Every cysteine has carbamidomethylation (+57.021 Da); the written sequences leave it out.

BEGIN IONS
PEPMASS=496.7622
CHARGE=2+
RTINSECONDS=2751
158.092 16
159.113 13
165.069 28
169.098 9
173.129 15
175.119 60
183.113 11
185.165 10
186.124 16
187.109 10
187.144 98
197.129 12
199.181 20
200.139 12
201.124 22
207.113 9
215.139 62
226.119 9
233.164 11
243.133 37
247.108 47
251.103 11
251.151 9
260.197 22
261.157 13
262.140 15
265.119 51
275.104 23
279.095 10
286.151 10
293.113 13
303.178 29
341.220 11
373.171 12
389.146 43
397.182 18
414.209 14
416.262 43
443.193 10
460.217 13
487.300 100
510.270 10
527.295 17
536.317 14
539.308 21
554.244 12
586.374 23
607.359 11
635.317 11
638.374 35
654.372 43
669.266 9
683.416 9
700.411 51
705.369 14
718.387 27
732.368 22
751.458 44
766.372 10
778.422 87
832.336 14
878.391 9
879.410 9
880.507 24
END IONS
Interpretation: EYNVALGAR - almost certain, 99%
Mods: none | Molecular formula: C43H69N13O14 | Monoisotopic mass: 991.5087 Da | Error: +1.2 ppm | Share of listed intensity explained: 30% | Bond coverage: 5 of 8 | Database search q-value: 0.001
Ion assignments: 487.300 y5; 175.119 y1; 700.411 y7; 265.119 a2; 416.262 y4; 389.146 b3-H2O; 303.178 y3; 275.104 b2-H2O; 158.092 y1-NH3; 293.113 b2; 341.220 internal VALG; 286.151 y3-NH3

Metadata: Proteins were cut into peptides with trypsin. Instrument | Q Exactive.